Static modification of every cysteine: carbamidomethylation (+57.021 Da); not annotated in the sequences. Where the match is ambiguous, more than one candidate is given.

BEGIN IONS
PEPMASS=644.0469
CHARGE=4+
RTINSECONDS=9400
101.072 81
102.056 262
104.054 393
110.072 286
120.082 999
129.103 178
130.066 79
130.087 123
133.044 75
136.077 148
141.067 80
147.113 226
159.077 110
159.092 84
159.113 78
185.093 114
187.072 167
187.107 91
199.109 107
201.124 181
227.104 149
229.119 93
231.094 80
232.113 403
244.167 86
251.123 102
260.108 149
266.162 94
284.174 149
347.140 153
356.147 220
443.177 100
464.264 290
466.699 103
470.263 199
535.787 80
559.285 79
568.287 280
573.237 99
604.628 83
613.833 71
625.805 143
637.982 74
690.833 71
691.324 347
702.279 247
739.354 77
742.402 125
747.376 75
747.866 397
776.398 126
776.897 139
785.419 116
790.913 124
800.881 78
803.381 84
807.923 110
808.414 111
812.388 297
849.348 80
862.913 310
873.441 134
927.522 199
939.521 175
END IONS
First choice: CVSPEEFTEIMN(+0.98)QREQFYHK (confidence 0.90); CVSPEEFTEIMNQREQ(+0.98)FYHK (confidence 0.05); CVSPEEFTEIMNQ(+0.98)REQFYHK (confidence 0.05)
Mods: deamidation on N12
Calculated mass: 2572.1363 Da
Explained intensity: 66%
Peak labels (first sequence):
* 101.072 = imm(Q)
* 102.056 = imm(E)
* 104.054 = imm(M)
* 110.072 = imm(H)
* 120.082 = imm(F)
* 129.103 = y1-H2O
* 130.087 = y1-NH3
* 133.044 = a1
* 136.077 = imm(Y)
* 147.113 = y1
* 159.113 = VS-CO internal
* 185.093 = SP internal
* 187.107 = VS internal
* 199.109 = PE-CO internal
* 227.104 = PE internal
* 232.113 = a2
* 260.108 = b2
* 266.162 = y2-H2O
* 284.174 = y2
* 347.140 = b3
* 356.147 = PEE internal
* 443.177 = SPEE internal
* 559.285 = y8-H2O++
* 568.287 = y8++
* 573.237 = b5
* 625.805 = y9++
* 691.324 = y10++
* 702.279 = b6
* 739.354 = y11-NH3++
* 747.866 = y11++
* 803.381 = y12-H2O++
* 812.388 = y12++
* 849.348 = b7
* 862.913 = y13++

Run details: Sampled organism(s): Homo sapiens. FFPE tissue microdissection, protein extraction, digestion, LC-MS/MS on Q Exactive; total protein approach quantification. Experimental condition: material: colorectal tissue, microdissected cells (FFPE); clinical group: adenoma. Protein cleavage by trypsin. Spectra were acquired by HCD fragmentation.